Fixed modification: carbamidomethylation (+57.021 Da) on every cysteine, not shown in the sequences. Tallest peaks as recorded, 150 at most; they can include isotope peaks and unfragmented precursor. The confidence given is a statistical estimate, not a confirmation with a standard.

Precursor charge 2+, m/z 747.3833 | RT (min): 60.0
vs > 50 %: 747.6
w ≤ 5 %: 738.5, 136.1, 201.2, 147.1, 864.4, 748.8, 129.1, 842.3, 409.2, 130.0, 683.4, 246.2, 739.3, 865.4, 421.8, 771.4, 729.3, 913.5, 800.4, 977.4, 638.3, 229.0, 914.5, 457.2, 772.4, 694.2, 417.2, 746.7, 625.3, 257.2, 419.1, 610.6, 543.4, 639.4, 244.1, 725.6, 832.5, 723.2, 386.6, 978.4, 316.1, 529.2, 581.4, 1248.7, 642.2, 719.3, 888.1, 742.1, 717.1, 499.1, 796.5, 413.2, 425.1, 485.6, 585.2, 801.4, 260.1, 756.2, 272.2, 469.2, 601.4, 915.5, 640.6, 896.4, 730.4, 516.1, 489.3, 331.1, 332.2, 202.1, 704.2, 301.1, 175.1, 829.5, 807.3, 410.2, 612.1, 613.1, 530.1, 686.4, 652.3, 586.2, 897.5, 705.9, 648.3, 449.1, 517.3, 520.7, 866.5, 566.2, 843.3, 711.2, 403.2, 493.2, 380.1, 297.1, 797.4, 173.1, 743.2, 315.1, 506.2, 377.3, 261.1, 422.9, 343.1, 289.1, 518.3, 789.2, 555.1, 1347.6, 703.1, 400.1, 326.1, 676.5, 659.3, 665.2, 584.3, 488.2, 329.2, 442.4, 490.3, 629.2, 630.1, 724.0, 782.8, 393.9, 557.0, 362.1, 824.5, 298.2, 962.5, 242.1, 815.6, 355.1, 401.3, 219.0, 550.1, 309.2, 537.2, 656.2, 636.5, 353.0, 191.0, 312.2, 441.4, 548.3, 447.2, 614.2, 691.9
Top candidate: RTAAELEAAGDYVK [99%]
Formula: C64H104N18O23
Calculated mass: 1492.7522 Da
Mass error: -0.1 ppm
Bond coverage: 8 of 13
Protein match: SH2 domain-containing protein 3C (Sh2d3c, Q9QZS8)
Protein's organism: Mus musculus
Explained peaks: 136.1 Y immonium, 147.1 y1, 246.2 y2, 301.1 a3, 312.2 b3-NH3, 329.2 b3, 409.2 y3, 410.2 y3 13C, 421.8 b8 2+, 506.2 y4-H2O, 529.2 b5, 581.4 y5, 652.3 y6, 738.5 prec-H2O 2+, 771.4 b7, 824.5 b8-H2O, 842.3 b8, 843.3 b8 13C, 896.4 b9-NH3, 913.5 b9, 1347.6 b13

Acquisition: The biological material was derived from Mus musculus. E16.5 foetal testes (50 per replicate) lysed hypotonically, benzonase-treated, anti-HA magnetic bead IP, Rapigest elution, trypsin digestion, STAGE-tip desalting; nanoLC (50 cm EasySpray) on Orbitrap Fusion Lumos, label-free DDA. Recorded for this sample: material: foetal testis; time: embryonic day 16.5; genotype: wild type; treatment: benzonase; extract: anti-HA immunoprecipitation. Protein cleavage by trypsin. The fragmentation method was HCD, and the measurements were made on Orbitrap Fusion Lumos. Fragment tolerance: 0.5 m/z.